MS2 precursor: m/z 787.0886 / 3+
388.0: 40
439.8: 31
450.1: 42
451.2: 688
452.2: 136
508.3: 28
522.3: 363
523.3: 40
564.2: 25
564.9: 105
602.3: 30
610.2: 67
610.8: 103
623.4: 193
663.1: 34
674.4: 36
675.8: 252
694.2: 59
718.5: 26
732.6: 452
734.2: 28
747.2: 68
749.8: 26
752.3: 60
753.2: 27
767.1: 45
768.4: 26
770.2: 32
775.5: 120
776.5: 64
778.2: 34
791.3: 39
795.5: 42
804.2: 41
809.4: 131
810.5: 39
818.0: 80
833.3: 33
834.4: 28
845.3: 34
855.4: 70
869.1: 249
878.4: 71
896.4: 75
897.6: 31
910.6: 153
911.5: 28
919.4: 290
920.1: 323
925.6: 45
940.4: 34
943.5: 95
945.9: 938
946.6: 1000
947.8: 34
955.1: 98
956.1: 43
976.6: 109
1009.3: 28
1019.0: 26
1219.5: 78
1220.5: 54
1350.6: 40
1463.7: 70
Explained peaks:
| m/z | ion |
|---|---|
| 451.2 | y1 +K(+304.21) |
| 522.3 | y2 +A |
| 623.4 | y3 +T |
| 752.3 | y4 +E |
| 809.4 | y5 +G |
| 896.4 | y6 +S |
| 602.3 | b3 +(+304.21)-AIL |
| 845.3 | b6 +DGA |
| 1219.5 | b9 +DC(+57.02)V |
| 610.8 | b9²⁺ |
| 1350.6 | b10 +M |
| 675.8 | b10²⁺ |
| 1463.7 | b11 +L |
| 732.6 | b11²⁺ |
| 775.5 | b12²⁺ +S |
| 869.1 | b14²⁺ +GE |
| 919.4 | b15²⁺ +T |
| 955.1 | b16²⁺ +A |
| 791.3 | y5-H2O |
| 878.4 | y6-H2O |
| 943.5 | b7-NH3 |
| 910.6 | b15-H2O²⁺ |
| 945.9 | b16-H2O²⁺ |
| 452.2 | y1 isotope |
| 523.3 | y2 isotope |
| 753.2 | y4 isotope |
| 810.5 | y5 isotope |
| 897.6 | y6 isotope |
| 1220.5 | b9 isotope |
Assignment: (+304.21)-AILDGADC(+57.02)VMLSGETAK(+304.21)
Certainty: 99%
Other candidates: none found
Modified residues: an iTRAQ 8-plex tag on the N-terminus, carbamidomethylation on C8 and an iTRAQ 8-plex tag on K17
Mass error: +2.3 ppm
Cleavages seen: 10 of 16
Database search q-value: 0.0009
Organism: Saccharomyces cerevisiae
Precursor neutral mass: 2358.244 Da
Specificity: one end was not made by the enzyme

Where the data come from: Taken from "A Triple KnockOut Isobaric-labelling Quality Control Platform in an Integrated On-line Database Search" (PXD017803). Taxon: Saccharomyces cerevisiae. Protein cleavage by trypsin. Fragmentation was done with CID. Fragment m/z values are accurate only to about 0.5.